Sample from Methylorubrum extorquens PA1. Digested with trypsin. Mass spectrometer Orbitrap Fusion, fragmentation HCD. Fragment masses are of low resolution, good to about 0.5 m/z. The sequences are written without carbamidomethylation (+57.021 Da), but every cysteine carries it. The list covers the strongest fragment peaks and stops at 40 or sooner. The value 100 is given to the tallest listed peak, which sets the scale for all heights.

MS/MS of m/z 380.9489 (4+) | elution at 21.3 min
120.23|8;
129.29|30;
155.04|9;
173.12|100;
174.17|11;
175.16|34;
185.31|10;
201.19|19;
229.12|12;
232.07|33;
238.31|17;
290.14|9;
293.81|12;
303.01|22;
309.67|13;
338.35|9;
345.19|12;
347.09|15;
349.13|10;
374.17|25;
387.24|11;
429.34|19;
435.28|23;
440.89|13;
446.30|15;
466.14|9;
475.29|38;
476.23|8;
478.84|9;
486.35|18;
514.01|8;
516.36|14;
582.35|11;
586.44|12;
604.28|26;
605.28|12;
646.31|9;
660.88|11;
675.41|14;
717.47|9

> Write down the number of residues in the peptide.
It has 13 residues.

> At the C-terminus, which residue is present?
It is arginine (R).

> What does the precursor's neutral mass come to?
Evaluating 4 × (m/z − 1.00728) gives 1519.766 Da.

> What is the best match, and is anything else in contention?
SLCEKDLAETAKR
Estimated probability: 99%

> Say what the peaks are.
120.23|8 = none;
129.29|30 = none;
155.04|9 = none;
173.12|100 = a2;
174.17|11 = none;
175.16|34 = y1;
185.31|10 = none;
201.19|19 = b2;
229.12|12 = none;
232.07|33 = none;
238.31|17 = y4 2+;
290.14|9 = none;
293.81|12 = none;
303.01|22 = y2 or y5 2+;
309.67|13 = b5 2+;
338.35|9 = y6 2+;
345.19|12 = none;
347.09|15 = none;
349.13|10 = none;
374.17|25 = y3;
387.24|11 = none;
429.34|19 = none;
435.28|23 = none;
440.89|13 = none;
446.30|15 = none;
466.14|9 = none;
475.29|38 = y4;
476.23|8 = y4 isotope;
478.84|9 = y12 3+;
486.35|18 = none;
514.01|8 = none;
516.36|14 = y9 2+;
582.35|11 = none;
586.44|12 = none;
604.28|26 = y5;
605.28|12 = y5 isotope;
646.31|9 = none;
660.88|11 = y11 2+;
675.41|14 = y6;
717.47|9 = y12 2+

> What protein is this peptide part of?
Phosphoglycerate kinase (pgk, A9W5A7), residues 238 to 250.

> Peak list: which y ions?
y1, y3, y4, y5, y6, y9, y11 and y12.

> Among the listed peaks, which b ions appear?
b2 and b5.